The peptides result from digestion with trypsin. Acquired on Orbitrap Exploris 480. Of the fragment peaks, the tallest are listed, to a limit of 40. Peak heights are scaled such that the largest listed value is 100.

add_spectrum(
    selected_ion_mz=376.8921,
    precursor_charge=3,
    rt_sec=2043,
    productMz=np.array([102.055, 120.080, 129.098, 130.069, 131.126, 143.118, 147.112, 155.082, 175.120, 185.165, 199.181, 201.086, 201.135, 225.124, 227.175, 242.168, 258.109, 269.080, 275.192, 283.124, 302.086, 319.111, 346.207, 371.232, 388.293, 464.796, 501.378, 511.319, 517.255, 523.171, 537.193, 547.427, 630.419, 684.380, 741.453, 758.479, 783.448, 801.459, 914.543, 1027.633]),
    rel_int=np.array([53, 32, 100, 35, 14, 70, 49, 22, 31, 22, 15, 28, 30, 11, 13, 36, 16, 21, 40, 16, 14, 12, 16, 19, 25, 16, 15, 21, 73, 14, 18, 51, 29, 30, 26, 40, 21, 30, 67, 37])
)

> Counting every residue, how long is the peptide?
Its length is 10 residues.

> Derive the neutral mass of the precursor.
Subtract 1.00728 from the m/z and multiply the result by 3: 1127.654 Da.

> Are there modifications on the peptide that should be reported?
No, nothing to report.

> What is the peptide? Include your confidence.
AEGLQEILKK
Probability correct: 99%

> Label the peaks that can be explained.
102.06 imm. E; 147.11 y1; 758.48 y6; 630.42 y5; 201.09 b2; 741.45 y6-NH3; 388.29 y3; 371.23 y6-NH3++; 464.80 y8++; 258.11 b3; 501.38 y4

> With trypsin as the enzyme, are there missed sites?
1 missed: after K9.

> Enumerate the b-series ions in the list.
b2 and b3.